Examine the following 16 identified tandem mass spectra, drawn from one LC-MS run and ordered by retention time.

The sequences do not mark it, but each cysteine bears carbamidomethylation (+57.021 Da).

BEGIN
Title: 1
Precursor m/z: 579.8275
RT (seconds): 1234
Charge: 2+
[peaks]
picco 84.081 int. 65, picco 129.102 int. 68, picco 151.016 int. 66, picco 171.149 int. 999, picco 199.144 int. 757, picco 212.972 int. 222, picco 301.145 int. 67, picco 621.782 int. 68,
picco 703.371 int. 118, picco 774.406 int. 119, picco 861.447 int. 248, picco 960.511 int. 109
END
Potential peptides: {"VVVSAGDRVEK": "90%"}
PTMs: none | Elemental formula: C49H87N15O17 | Calculated mass: 1157.6404 Da | Matched intensity: 85% | Order not shown by the fragments: G6-K11
Peak annotations: 84.08 = immonium K-NH3 | 129.10 = y_1-H2O | 171.15 = a_2 | 199.14 = b_2 | 703.37 = y_6 | 774.41 = y_7 | 861.45 = y_8 | 960.51 = y_9

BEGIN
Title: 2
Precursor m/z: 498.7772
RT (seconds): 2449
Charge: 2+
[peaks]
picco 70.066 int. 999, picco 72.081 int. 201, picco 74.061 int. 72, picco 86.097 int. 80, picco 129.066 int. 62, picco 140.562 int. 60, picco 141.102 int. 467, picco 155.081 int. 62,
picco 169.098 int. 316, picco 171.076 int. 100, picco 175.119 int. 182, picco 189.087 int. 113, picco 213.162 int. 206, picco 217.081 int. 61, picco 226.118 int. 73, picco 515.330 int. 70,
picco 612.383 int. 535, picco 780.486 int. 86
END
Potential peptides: {"TDPAPGAVLR": "90%"}
PTMs: none | Elemental formula: C43H73N13O14 | Calculated mass: 995.5400 Da | Matched intensity: 93% | Order not shown by the fragments: T1-D2, P3-A4, G6-L9
Peak annotations: 70.07 = immonium P | 72.08 = immonium V | 74.06 = a_1 | 86.10 = immonium L/I | 129.07 = int GA | 141.10 = int PA-CO | 155.08 = int PG | 169.10 = int PA | 175.12 = y_1 | 189.09 = a_2 | 213.16 = int VL | 217.08 = b_2 | 226.12 = int APG | 515.33 = y_5 | 612.38 = y_6

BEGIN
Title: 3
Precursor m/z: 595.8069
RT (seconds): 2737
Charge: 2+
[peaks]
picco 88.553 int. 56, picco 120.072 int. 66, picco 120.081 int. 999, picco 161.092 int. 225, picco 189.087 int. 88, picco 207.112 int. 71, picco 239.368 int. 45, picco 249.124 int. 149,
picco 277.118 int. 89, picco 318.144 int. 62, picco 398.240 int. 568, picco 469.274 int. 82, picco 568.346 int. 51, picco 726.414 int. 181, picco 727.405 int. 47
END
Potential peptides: {"TSFESAVAPGPK": "90%"}
PTMs: none | Elemental formula: C53H83N13O18 | Calculated mass: 1189.5979 Da | Matched intensity: 90% | Order not shown by the fragments: T1-S2, F3-E4, S5-A6, P9-K12
Peak annotations: 120.08 = immonium F | 161.09 = a_2 | 189.09 = b_2 | 249.12 = int FE-CO | 277.12 = int FE | 318.14 = b_3-H2O | 398.24 = y_4 | 469.27 = y_5 | 568.35 = y_6 | 726.41 = y_8

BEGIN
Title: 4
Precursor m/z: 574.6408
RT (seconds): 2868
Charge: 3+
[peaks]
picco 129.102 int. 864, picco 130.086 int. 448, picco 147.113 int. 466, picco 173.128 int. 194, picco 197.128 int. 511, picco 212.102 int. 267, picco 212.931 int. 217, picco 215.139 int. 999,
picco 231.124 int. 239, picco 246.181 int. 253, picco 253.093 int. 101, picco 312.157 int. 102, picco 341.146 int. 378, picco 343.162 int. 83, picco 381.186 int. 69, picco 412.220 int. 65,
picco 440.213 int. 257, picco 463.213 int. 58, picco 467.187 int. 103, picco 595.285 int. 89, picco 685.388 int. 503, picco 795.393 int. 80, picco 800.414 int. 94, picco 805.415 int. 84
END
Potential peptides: {"ELSIKHDVDPNEVVK": "90%"}
PTMs: none | Elemental formula: C75H124N20O26 | Calculated mass: 1720.8996 Da | Matched intensity: 82% | Order not shown by the fragments: E1-D7, P10-E12
Peak annotations: 129.10 = y_1-H2O | 130.09 = y_1-NH3 | 147.11 = y_1 | 173.13 = y_3++ | 212.10 = int PN | 215.14 = a_2 | 246.18 = y_2 | 253.09 = int HD | 312.16 = b_3-H2O | 341.15 = int PNE | 343.16 = int NEV | 381.19 = int KHD | 412.22 = b_7++ | 440.21 = int PNEV | 467.19 = int HDVD | 685.39 = y_6 | 800.41 = y_7 | 805.42 = b_7-H2O

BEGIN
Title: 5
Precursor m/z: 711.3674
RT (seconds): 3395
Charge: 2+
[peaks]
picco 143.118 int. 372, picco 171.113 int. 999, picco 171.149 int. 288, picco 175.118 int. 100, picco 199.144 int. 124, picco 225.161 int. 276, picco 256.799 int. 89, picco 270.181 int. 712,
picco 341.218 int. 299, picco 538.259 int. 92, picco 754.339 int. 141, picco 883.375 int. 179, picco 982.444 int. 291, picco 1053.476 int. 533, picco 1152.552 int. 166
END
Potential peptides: {"VAVVAVESEEYAR": "99%"}
PTMs: none | Elemental formula: C62H100N16O22 | Calculated mass: 1420.7198 Da | Matched intensity: 92% | Order not shown by the fragments: V1-A2, S8-E9, E10-A12
Peak annotations: 143.12 = a_2 | 171.11 = b_2 | 171.15 = int VV-CO | 175.12 = y_1 | 199.14 = int VV | 270.18 = b_3 | 341.22 = int AVVA | 538.26 = y_4 | 754.34 = y_6 | 883.38 = y_7 | 982.44 = y_8 | 1053.48 = y_9 | 1152.55 = y_10

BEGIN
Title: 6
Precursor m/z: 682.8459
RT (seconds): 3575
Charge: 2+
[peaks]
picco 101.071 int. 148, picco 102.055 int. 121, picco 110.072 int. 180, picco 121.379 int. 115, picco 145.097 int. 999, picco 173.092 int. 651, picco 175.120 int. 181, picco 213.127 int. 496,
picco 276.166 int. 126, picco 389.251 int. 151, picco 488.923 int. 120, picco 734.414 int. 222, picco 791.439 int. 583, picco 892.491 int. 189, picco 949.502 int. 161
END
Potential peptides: {"TAENGTGPFTLTR": "99%"}
PTMs: none | Elemental formula: C58H93N17O21 | Calculated mass: 1363.6732 Da | Matched intensity: 76% | Order not shown by the fragments: T1-A2, E3-N4, P8-T10
Peak annotations: 102.06 = immonium E | 145.10 = a_2 | 173.09 = b_2 | 175.12 = y_1 | 276.17 = y_2 | 389.25 = y_3 | 734.41 = y_6 | 791.44 = y_7 | 892.49 = y_8 | 949.50 = y_9

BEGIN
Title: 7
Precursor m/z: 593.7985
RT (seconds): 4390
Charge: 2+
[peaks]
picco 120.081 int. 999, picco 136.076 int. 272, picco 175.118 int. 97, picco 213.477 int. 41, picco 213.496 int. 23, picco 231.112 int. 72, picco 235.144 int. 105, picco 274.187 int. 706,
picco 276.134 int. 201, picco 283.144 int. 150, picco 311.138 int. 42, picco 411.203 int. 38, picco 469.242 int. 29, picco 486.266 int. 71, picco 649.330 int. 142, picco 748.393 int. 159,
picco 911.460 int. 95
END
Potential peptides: {"GAFYVYPDVR": "99%"}
PTMs: none | Elemental formula: C57H79N13O15 | Calculated mass: 1185.5819 Da | Matched intensity: 91% | Order not shown by the fragments: G1-F3, P7-D8
Peak annotations: 120.08 = immonium F | 136.08 = immonium Y | 175.12 = y_1 | 274.19 = y_2 | 276.13 = b_3 | 283.14 = int FY-CO | 311.14 = int FY | 469.24 = y_4-NH3 | 486.27 = y_4 | 649.33 = y_5 | 748.39 = y_6 | 911.46 = y_7

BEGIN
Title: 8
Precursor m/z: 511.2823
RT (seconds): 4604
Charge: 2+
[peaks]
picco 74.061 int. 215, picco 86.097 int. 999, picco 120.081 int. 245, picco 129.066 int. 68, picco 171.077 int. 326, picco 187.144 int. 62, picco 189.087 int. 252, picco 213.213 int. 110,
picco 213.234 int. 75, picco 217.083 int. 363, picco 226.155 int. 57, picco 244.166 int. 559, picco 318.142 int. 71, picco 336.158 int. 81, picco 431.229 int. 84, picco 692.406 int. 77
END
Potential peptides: {"TDISFTLPK": "90%"}
PTMs: none | Elemental formula: C47H76N10O15 | Calculated mass: 1020.5492 Da | Matched intensity: 80% | Order not shown by the fragments: T1-D2, S4-L7, P8-K9
Peak annotations: 74.06 = a_1 | 86.10 = immonium L/I | 120.08 = immonium F | 189.09 = a_2 | 217.08 = b_2 | 226.16 = y_2-H2O | 244.17 = y_2 | 318.14 = int SFT-H2O | 336.16 = int SFT | 692.41 = y_6

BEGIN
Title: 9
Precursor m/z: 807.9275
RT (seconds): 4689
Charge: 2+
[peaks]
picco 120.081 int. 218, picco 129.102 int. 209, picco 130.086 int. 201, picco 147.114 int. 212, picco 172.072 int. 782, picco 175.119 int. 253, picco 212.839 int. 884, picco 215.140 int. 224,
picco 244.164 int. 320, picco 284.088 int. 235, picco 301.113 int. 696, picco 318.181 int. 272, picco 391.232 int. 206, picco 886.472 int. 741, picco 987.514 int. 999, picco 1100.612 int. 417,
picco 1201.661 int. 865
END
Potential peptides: {"GNEITLTGEAAAVAAAR": "90%"}
PTMs: none | Elemental formula: C67H115N21O25 | Calculated mass: 1613.8373 Da | Matched intensity: 67% | Order not shown by the fragments: G1-N2, G8-A16
Peak annotations: 172.07 = b_2 | 175.12 = y_1 | 215.14 = int IT | 284.09 = b_3-NH3 | 301.11 = b_3 | 886.47 = y_10 | 987.51 = y_11 | 1100.61 = y_12 | 1201.66 = y_13

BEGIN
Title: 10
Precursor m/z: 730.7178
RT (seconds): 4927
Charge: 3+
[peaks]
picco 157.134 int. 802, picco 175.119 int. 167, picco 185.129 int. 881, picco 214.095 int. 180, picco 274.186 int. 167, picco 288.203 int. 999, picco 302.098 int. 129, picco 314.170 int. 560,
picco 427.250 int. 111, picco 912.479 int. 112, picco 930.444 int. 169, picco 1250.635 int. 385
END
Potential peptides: {"ALEILGDEVPDHLKEAGDLR": "90%"}
PTMs: none | Elemental formula: C95H156N26O33 | Calculated mass: 2189.1328 Da | Matched intensity: 87% | Order not shown by the fragments: A1-L2, L5-V9, P10-D18
Peak annotations: 157.13 = a_2 | 175.12 = y_1 | 185.13 = b_2 | 288.20 = y_2 | 302.10 = int GDE | 314.17 = b_3 | 427.25 = b_4 | 1250.64 = y_11

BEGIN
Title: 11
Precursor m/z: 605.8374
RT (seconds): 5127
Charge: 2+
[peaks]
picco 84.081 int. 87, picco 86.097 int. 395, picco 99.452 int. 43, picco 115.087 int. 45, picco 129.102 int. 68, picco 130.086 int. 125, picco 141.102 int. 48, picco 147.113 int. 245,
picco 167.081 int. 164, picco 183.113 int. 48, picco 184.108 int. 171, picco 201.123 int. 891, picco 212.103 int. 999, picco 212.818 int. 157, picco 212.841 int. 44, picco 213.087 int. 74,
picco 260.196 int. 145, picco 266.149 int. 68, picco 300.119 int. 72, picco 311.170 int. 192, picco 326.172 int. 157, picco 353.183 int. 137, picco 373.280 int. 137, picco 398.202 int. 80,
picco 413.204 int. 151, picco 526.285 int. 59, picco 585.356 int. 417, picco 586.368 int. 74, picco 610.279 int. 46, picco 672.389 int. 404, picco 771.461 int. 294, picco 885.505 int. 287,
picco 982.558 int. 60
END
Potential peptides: {"DLPNVSPDLLK": "99%"}
PTMs: none | Elemental formula: C54H91N13O18 | Calculated mass: 1209.6605 Da | Matched intensity: 86% | Order not shown by the fragments: D1-L2, P7-D8
Peak annotations: 84.08 = immonium K-NH3 | 86.10 = immonium L/I | 129.10 = y_1-H2O | 130.09 = y_1-NH3 | 147.11 = y_1 | 184.11 = int PN-CO | 201.12 = a_2 | 212.10 = int PN | 213.09 = int PD | 260.20 = y_2 | 300.12 = int SPD | 311.17 = int PNV | 326.17 = b_3 | 373.28 = y_3 | 398.20 = int PNVS | 413.20 = int SPDL | 585.36 = y_5 | 610.28 = int PNVSPD | 672.39 = y_6 | 771.46 = y_7 | 885.51 = y_8 | 982.56 = y_9

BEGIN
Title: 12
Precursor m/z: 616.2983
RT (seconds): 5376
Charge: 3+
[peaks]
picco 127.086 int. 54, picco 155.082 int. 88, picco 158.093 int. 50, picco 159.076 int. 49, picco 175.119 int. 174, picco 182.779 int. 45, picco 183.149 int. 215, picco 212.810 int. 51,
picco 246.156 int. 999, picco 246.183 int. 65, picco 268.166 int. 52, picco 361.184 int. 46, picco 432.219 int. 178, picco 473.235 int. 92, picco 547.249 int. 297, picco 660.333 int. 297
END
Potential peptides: {"LGPLFDEANTELDADAR": "90%"}
PTMs: none | Elemental formula: C79H123N21O30 | Calculated mass: 1845.8745 Da | Matched intensity: 81% | Order not shown by the fragments: L1-P3, L4-E11
Peak annotations: 127.09 = int GP-CO | 155.08 = int GP | 158.09 = y_1-NH3 | 175.12 = y_1 | 246.16 = y_2 | 268.17 = b_3 | 361.18 = y_3 | 432.22 = y_4 | 547.25 = y_5 | 660.33 = y_6

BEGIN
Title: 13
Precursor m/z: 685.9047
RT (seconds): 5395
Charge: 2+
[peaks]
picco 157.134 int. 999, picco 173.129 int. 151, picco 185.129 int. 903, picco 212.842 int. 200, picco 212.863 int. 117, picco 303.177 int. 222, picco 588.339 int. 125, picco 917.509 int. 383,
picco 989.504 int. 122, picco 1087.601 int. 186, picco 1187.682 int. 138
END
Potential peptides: {"AIVGLTEVVGGSLR": "90%"}
PTMs: none | Elemental formula: C60H107N17O19 | Calculated mass: 1369.7929 Da | Matched intensity: 73% | Order not shown by the fragments: A1-I2, G4-L5, T6-V8, V9-R14
Peak annotations: 157.13 = a_2 | 185.13 = b_2 | 588.34 = y_6 | 917.51 = y_9 | 1087.60 = y_11

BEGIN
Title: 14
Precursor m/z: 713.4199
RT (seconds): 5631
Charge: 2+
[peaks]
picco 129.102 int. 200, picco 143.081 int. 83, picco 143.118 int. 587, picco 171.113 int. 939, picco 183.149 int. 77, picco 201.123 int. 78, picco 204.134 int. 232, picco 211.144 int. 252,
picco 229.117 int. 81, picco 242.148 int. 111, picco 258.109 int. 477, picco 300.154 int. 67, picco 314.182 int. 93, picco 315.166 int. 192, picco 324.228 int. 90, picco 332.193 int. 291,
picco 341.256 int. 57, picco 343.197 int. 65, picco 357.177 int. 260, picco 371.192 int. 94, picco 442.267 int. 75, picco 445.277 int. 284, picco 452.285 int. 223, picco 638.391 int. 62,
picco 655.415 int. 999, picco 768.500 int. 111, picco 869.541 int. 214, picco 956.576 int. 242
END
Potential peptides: {"VAADLSTLPLLQGK": "99%"}
PTMs: none | Elemental formula: C64H112N16O20 | Calculated mass: 1424.8239 Da | Matched intensity: 97% | Order not shown by the fragments: V1-A2, P9-L10, G13-K14
Peak annotations: 129.10 = y_1-H2O | 143.08 = int AA | 143.12 = a_2 | 171.11 = b_2 | 183.15 = int LP-CO | 201.12 = int LS | 204.13 = y_2 | 211.14 = int LP | 229.12 = int DL | 242.15 = b_3 | 258.11 = int AAD | 300.15 = int ADL | 314.18 = y_3-H2O | 315.17 = y_3-NH3 | 324.23 = int LPL | 332.19 = y_3 | 357.18 = b_4 | 371.19 = int AADL | 445.28 = y_4 | 452.29 = int PLLQ | 638.39 = y_6-NH3 | 655.42 = y_6 | 768.50 = y_7 | 869.54 = y_8 | 956.58 = y_9

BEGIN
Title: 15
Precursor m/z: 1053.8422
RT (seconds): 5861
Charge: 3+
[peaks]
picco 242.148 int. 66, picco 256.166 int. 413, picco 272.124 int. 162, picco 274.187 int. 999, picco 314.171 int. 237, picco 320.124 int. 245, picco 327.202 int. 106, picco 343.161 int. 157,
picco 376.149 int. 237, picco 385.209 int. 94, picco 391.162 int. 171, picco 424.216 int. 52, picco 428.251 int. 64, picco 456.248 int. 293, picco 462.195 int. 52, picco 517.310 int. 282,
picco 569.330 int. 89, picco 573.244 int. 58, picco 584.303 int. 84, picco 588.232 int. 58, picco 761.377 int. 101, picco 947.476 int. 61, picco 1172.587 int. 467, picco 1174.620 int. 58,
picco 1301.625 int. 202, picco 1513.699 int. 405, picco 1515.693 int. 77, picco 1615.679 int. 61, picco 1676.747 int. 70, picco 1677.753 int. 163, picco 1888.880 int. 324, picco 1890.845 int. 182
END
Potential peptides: {"AAIAELQAAGFDIPDYPDEPQSVEDKDVR": "90%"}
PTMs: none | Elemental formula: C138H211N35O50 | Calculated mass: 3158.5044 Da | Matched intensity: 82% | Order not shown by the fragments: A1-I3, Q7-I13, P14-D15, P17-D18, P20-Q21, S22-V23, E24-D25, K26-D27, V28-R29
Peak annotations: 242.15 = int LQ | 256.17 = b_3 | 274.19 = y_2 | 314.17 = int IAE | 320.12 = int GFD | 327.20 = b_4 | 376.15 = int PDY | 385.21 = int AIAE | 391.16 = int AGFD | 428.25 = a_5 | 456.25 = b_5 | 517.31 = y_4 | 569.33 = b_6 | 588.23 = int PDYPD | 761.38 = y_6 | 947.48 = y_8 | 1172.59 = y_10 | 1301.63 = y_11 | 1513.70 = y_13 | 1676.75 = y_14 | 1888.88 = y_16

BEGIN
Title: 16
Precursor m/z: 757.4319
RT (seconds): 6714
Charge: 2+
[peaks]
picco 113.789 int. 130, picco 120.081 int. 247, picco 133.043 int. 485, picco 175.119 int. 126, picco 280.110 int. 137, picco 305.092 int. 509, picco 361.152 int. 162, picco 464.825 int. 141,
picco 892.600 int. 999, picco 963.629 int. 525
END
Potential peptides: {"SGCFVAPAIPILLR": "90%"}
PTMs: only the fixed ones | Elemental formula: C70H116N18O17S | Calculated mass: 1512.8487 Da | Matched intensity: 84% | Order not shown by the fragments: S1-C3, F4-V5, P7-L13
Peak annotations: 120.08 = immonium F | 133.04 = immonium C(cam) | 175.12 = y_1 | 305.09 = b_3 | 892.60 = y_8 | 963.63 = y_9

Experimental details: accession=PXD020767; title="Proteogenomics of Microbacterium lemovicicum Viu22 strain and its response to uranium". The biological source of the sample is Microbacterium sp. LEw-1055. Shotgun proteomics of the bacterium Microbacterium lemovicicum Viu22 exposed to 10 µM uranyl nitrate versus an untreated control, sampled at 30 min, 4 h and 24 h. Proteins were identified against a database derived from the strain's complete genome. Sample conditions: strain: Viu22. For digestion, trypsin was used. Acquisition was done on Q Exactive HF.